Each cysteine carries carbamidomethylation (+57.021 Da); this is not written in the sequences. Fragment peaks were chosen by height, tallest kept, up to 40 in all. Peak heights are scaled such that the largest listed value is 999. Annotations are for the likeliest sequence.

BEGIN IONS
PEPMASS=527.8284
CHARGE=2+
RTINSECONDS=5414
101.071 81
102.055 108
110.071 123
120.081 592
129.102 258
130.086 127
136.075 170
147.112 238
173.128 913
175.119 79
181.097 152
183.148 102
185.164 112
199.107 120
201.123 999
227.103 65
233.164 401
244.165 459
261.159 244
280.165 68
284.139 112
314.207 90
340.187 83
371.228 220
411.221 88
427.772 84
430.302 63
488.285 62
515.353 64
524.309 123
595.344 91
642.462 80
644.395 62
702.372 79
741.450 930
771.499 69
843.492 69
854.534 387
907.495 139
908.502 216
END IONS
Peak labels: 147.112 y1; 515.353 y5; 644.395 y6; 741.450 y7; 371.228 y7++; 854.534 y8; 427.772 y8++; 201.123 b2; 314.207 b3; 129.102 y1-H2O; 130.086 y1-NH3; 173.128 a2; 199.107 int. PE-CO; 227.103 int. PE; 340.187 int. LPE; 411.221 int. PEIA; 524.309 int. PEIAL; 595.344 int. PEIALA; 102.055 E immonium
Putative IDs:
1) TVLPEIALAK - very high, 99%
PTMs: none; Elemental formula: C49H87N11O14; Monoisotopic mass: 1053.6434 Da; Cleavages seen: 5 of 9; Stretches of unproven order: T1-V2, I6-A9

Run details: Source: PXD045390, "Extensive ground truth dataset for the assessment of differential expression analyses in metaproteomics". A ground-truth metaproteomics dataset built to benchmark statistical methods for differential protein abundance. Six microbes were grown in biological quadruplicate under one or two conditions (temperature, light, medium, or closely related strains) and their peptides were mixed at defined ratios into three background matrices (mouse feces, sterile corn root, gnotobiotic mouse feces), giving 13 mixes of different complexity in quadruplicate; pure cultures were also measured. The protein sample was treated with trypsin for digestion. The instrument in this experiment was Orbitrap Exploris 480; ions were fragmented by HCD.